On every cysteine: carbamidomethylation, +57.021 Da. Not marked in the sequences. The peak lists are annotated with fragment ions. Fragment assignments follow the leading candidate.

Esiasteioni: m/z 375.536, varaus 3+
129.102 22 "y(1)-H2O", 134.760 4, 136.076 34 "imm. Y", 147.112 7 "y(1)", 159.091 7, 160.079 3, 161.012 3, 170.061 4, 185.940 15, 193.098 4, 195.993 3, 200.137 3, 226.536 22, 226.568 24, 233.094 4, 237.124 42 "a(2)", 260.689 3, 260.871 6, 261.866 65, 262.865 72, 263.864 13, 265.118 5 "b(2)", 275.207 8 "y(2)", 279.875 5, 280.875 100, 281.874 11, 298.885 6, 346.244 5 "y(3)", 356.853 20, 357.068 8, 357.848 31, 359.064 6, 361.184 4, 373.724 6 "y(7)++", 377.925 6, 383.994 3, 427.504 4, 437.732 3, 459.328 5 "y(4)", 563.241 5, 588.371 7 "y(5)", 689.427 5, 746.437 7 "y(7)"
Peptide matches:
- TYNGTELAKK (prob. 99%)
Formula: C49H81N13O17
Calculated monoisotopic mass: 1123.5873 Da
Bond coverage: 7 of 9
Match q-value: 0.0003
Protein's organism: Fervidobacterium pennivorans
Observed mass: 1123.586 Da

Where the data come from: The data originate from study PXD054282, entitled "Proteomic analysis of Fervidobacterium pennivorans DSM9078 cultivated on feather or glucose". The sample was sourced from Fervidobacterium pennivorans DSM 9078. Protease: trypsin. What were the spectra measured on? Orbitrap Exploris 480.